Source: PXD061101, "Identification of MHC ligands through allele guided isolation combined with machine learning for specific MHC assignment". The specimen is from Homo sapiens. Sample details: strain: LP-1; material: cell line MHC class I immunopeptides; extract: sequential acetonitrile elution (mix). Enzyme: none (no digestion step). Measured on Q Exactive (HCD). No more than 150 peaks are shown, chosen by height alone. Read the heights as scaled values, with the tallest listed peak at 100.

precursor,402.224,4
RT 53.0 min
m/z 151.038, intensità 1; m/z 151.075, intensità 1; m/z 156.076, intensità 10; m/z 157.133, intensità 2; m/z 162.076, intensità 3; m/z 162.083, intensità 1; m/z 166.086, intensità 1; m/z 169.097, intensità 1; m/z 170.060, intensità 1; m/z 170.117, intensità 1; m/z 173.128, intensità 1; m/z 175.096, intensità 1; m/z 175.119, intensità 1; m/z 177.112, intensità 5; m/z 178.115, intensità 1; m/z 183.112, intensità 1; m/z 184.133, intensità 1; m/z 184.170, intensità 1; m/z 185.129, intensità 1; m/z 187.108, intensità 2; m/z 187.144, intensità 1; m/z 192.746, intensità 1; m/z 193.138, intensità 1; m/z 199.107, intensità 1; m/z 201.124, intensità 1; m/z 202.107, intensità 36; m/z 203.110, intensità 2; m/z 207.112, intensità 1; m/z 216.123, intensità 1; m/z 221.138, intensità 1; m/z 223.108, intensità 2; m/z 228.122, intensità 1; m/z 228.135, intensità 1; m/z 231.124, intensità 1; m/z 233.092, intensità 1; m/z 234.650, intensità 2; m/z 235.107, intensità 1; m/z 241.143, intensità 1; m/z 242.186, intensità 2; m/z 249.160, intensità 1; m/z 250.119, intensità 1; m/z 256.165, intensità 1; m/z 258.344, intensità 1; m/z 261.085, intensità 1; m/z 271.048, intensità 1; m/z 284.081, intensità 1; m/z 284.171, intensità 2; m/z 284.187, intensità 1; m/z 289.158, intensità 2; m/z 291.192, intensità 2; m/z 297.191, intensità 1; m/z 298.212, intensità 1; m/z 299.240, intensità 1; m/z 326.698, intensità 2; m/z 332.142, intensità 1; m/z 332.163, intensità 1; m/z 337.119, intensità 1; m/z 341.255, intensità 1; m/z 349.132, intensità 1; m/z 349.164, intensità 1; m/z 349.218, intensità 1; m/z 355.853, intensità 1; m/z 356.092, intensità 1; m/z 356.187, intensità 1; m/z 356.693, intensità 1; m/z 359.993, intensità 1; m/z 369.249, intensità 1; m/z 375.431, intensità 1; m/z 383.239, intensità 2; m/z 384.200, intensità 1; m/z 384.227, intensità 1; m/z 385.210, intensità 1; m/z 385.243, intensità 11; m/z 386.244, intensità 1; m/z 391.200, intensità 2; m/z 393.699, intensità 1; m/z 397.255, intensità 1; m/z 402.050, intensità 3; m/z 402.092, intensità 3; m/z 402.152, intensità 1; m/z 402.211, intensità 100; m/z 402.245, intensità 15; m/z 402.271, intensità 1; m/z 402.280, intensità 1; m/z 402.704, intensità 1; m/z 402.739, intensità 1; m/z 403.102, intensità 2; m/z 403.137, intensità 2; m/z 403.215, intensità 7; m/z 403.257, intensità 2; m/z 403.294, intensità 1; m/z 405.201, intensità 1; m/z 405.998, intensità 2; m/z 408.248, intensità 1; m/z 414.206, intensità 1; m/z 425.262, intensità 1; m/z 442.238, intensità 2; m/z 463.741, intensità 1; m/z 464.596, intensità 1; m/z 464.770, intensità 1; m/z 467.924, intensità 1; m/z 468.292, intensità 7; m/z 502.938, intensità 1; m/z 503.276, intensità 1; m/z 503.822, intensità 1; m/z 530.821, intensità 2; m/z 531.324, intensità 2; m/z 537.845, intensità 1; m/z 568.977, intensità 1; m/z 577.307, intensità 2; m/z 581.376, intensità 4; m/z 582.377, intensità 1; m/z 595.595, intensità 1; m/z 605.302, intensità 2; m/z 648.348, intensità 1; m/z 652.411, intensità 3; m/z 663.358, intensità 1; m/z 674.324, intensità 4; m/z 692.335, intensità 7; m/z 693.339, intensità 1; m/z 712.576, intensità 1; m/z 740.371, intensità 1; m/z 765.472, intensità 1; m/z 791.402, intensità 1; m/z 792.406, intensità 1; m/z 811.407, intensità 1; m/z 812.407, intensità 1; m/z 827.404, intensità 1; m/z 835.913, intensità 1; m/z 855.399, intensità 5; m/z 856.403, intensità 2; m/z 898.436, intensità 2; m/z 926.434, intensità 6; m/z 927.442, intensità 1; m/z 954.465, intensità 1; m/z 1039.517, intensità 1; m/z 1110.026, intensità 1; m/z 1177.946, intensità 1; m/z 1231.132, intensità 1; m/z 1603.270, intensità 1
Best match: VDARVYSYALALKH
Posterior probability: 99%
Mods: none; Share of listed intensity explained: 11%; Cleavages seen: 10 of 13; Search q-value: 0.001; Observed mass: 1604.867 Da; Order taken from the database: A3-R4, V5-S7
Ion assignments:
  156.076 y1
  187.108 a2
  234.650 y4++
  284.171 y2
  291.192 y5++
  397.255 y3
  442.238 b4
  464.596 y12+++
  468.292 y4
  502.938 y13+++
  503.276 y13+++ iso1
  581.376 y5
  582.377 y5 iso1
  652.411 y6
  791.402 b7
  792.406 b7 iso1
  954.465 b8